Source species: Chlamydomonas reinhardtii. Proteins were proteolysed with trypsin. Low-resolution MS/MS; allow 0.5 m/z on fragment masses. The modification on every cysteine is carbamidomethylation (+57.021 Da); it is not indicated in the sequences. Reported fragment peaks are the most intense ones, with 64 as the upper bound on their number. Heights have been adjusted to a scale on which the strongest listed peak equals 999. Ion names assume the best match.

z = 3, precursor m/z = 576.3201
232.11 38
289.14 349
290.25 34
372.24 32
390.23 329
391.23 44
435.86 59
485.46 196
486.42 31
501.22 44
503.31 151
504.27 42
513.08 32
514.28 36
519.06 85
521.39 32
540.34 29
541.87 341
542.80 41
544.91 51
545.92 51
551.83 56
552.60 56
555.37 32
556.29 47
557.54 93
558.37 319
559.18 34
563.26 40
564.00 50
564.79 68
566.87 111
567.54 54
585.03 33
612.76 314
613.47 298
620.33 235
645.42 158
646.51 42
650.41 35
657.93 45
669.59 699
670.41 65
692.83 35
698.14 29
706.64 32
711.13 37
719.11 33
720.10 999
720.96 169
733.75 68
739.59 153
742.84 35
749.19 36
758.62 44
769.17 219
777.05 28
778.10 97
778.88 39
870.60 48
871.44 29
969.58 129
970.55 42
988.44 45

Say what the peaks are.
232.11 is y2, 289.14 is y3, 390.23 is y4, 503.31 is y5, 645.42 is y7, 758.62 is y8, 521.39 is y11++, 778.10 is y18++, 969.58 is b12, 485.46 is b12++, 541.87 is b13++, 612.76 is b15++, 669.59 is b16++, 720.10 is b17++, 556.29 is y6-H2O, 769.17 is y18-H2O++, 739.59 is b18-H2O++, 504.27 is y5 isotope, 646.51 is y7 isotope, 970.55 is b12 isotope

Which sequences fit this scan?
TAAGAGDAALAVLAALTGGR (very high, 99%)

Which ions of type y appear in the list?
y2, y3, y4, y5, y7, y8, y11 and y18.

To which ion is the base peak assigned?
That peak, m/z 720.10, is b17++: the first 17 residues (TAAGAGDAALAVLAALT), charge 2+.

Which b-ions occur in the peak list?
b12, b13, b15, b16 and b17.